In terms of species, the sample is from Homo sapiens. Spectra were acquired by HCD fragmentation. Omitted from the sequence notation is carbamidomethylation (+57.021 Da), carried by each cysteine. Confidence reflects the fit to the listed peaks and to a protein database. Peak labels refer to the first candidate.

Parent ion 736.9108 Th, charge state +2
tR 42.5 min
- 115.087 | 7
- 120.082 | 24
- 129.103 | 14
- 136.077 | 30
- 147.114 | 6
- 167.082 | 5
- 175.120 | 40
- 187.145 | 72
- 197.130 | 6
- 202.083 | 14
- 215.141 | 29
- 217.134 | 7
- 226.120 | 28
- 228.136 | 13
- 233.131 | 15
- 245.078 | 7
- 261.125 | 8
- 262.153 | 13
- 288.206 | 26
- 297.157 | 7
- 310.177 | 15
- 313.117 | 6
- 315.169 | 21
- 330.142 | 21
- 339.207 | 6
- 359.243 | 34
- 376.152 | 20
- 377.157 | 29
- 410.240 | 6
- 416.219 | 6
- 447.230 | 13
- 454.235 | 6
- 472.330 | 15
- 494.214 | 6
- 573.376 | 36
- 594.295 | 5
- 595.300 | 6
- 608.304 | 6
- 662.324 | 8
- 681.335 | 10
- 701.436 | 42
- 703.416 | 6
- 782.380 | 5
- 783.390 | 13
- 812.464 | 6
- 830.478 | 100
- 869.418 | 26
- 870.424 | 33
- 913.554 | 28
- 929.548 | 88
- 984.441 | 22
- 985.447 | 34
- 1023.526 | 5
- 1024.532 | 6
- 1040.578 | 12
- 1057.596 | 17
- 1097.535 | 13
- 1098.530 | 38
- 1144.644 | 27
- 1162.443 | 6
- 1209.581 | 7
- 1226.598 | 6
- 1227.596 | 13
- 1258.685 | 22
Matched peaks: 175.120 -> y(1) | 187.145 -> a(2) | 197.130 -> b(2)-H2O | 202.083 -> internal NS | 215.141 -> b(2) | 228.136 -> internal LN | 288.206 -> y(2) | 297.157 -> internal LNS-H2O | 315.169 -> internal LNS | 330.142 -> internal NSQ | 359.243 -> y(3) | 416.219 -> b(4) | 472.330 -> y(4) | 573.376 -> y(5) | 701.436 -> y(6) | 812.464 -> y(7)-H2O | 830.478 -> y(7) | 929.548 -> y(8) | 1040.578 -> y(9)-NH3 | 1144.644 -> y(10) | 1258.685 -> y(11)
Match: TLNSQVQ[Deamidated]QTIALR
Probability: 98%
Modified residues: deamidation on Q7
Theoretical neutral mass: 1471.7995 Da
Share of listed intensity explained: 52%
From protein: Calpain-8 (CAPN8, A6NHC0)
Taxon: Homo sapiens
Order not fixed by the main ion series: T1-L2